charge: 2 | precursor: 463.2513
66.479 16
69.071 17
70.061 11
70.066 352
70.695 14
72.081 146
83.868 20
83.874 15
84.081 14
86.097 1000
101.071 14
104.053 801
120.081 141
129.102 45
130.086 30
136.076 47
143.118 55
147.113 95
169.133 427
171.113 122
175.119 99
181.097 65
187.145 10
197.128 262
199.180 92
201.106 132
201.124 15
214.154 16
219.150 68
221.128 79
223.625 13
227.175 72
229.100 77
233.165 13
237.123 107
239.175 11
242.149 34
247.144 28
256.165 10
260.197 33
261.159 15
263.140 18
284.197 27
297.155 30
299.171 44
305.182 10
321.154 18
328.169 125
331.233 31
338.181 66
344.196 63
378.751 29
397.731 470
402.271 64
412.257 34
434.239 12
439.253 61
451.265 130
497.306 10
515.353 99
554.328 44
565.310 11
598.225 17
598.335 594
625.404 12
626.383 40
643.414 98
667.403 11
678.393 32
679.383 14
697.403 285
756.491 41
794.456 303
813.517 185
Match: MPVFIYR, 0.99
Modifications: none
Elemental formula: C45H68N10O9S
Calculated mass: 924.4891 Da
Precursor mass error: -1.2 ppm
Share of listed intensity explained: 74%
Backbone bonds with an ion: 6 of 6
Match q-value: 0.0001
Source protein: Yellow-c (PSYICH_LOCUS15065, A0A9P0D719)
Species: Psylliodes chrysocephalus
Precursor neutral mass: 924.488 Da
Stretches of unproven order: none
Assignments: 70.066 is imm. P, 72.081 is imm. V, 86.097 is imm. L/I, 104.053 is imm. M, 120.081 is imm. F, 136.076 is imm. Y, 169.133 is PV-28 internal, 175.119 is y1, 197.128 is PV internal, 201.106 is a2, 219.150 is VF-28 internal, 229.100 is b2, 233.165 is FI-28 internal, 247.144 is VF internal, 261.159 is FI internal, 321.154 is y2-17, 328.169 is b3, 338.181 is y2, 344.196 is PVF internal, 397.731 is y6^2, 434.239 is y3-17, 451.265 is y3, 598.335 is y4, 697.403 is y5, 794.456 is y6
Apparently also in the isolation window: IGLQIAAIK [z=2] - 147.113 is y1, 171.113 is b2, 260.197 is y2, 284.197 is b3, 331.233 is y3, 402.271 is y4, 412.257 is b4, 515.353 is y5, 643.414 is y6, 813.517 is y8

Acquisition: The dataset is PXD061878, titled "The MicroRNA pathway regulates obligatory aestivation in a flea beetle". Source species: Psylliodes chrysocephalus. Sample details: material: whole body, adult females (pool of 4). Protein cleavage by trypsin. MS2 spectra: HCD, acquired on Q Exactive.